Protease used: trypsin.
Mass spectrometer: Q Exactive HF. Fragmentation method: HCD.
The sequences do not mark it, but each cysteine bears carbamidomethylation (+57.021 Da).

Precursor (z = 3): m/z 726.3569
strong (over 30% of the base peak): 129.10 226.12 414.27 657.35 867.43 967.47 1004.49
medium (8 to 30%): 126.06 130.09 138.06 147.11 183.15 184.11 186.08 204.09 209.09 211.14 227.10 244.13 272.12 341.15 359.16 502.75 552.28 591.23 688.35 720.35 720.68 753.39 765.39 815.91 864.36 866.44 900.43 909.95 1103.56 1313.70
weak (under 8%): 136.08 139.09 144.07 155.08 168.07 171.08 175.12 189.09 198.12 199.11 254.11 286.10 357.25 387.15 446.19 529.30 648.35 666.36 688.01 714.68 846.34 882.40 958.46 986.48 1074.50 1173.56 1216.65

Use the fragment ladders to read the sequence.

Taking the precursor at m/z 726.3569 with its charge of 3+, we get a neutral mass of 2176.049 Da.

The y ladder begins at 19.018 (water plus a proton) and is read from the C-terminus:
y1 147.11: +128.09 = K
y3 357.25: +210.14 = a gap (could be L/I + P, in either order)
y4 414.27: +57.02 = G
y5 529.30: +115.03 = D
y6 666.36: +137.06 = H
y7 753.39: +87.03 = S
y8 867.43: +114.04 = N
y9 1004.49: +137.06 = H
y10 1103.56: +99.07 = V
y11 1216.65: +113.09 = L/I
y12 1313.70: +97.05 = P
Whole peptide (MH+) minus the last y ion: 863.36 = an unresolved gap

Stepping through the b ions from the N-terminus, beginning from a proton (1.007):
b2 244.13: +243.12 = a gap (could be D + K, or R + S, in either order)
b3 359.16: +115.03 = D
b4 446.19: +87.03 = S
b ion 864.36: +418.17 = an unresolved gap
b ion 1074.50: +210.14 = a gap (could be L/I + P, in either order)
b ion 1173.56: +99.06 = V

The steps fix [243.12]DS[418.17]PLVHNSHDG[210.14]K, where a mass stands for residues that they leave open. L is written for L/I.

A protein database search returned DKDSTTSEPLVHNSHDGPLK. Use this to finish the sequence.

243.12: DK, 243.122 by calculation
418.17: TTSE, 418.170 by calculation
210.14: PL, 210.137 by calculation
Total: 2176.040 Da calculated, 2176.049 Da from the precursor.

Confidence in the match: secure
Assigned peaks:
147.11 y1
357.25 y3
414.27 y4
529.30 y5
666.36 y6
753.39 y7
867.43 y8
1004.49 y9
502.75 y9^2+
1103.56 y10
552.28 y10^2+
1216.65 y11
1313.70 y12
657.35 y12^2+
765.39 y14^2+
815.91 y15^2+
866.44 y16^2+
909.95 y17^2+
967.47 y18^2+
688.01 y19^3+
244.13 b2
359.16 b3
446.19 b4
864.36 b8
1074.50 b10
1173.56 b11
882.40 b16^2+
129.10 y1-H2O
130.09 y1-NH3
648.35 y6-H2O
986.48 y9-H2O
958.46 y18-H2O^2+
226.12 b2-H2O
227.10 b2-NH3
341.15 b3-H2O
171.08 b3-H2O^2+
846.34 b8-H2O
720.35 p-H2O^3+
720.68 p-NH3^3+
155.08 internal GP
183.15 internal PL-CO
189.09 internal ST
211.14 internal PL
688.35 y19^3+ isotope